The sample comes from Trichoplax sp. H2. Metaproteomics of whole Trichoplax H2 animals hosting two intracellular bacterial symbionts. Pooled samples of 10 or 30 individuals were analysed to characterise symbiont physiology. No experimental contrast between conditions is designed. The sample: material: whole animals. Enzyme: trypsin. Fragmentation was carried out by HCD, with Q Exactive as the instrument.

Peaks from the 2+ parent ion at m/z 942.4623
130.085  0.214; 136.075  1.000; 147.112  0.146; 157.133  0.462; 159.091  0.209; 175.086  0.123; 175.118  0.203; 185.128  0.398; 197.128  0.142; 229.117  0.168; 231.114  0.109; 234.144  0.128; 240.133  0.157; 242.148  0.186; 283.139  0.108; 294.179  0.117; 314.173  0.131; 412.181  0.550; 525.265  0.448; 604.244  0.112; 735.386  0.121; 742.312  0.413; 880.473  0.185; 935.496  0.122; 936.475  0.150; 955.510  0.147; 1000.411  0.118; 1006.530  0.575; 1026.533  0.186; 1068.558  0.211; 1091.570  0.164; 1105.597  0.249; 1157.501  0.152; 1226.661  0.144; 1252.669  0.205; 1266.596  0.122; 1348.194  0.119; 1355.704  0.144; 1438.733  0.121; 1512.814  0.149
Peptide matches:
1) LGDC(+57.02)WFVASLSSLATEK (90%)
PTMs: carbamidomethylation on C4
Mass error: -1.8 ppm
Matched intensity: 22%
Backbone bonds with an ion: 7 of 16
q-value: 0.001
Source protein: Calpain catalytic domain-containing protein (TRIADDRAFT_21543, B3RNL8)
Measured neutral mass: 1882.910 Da
Explained peaks: {"y10": 1006.53, "y11": 1105.60, "y1-NH3": 130.09, "Imm-W": 159.09, "y12": 1252.67, "y1": 147.11, "y9": 935.50, "y7": 735.39, "y13": 1438.73}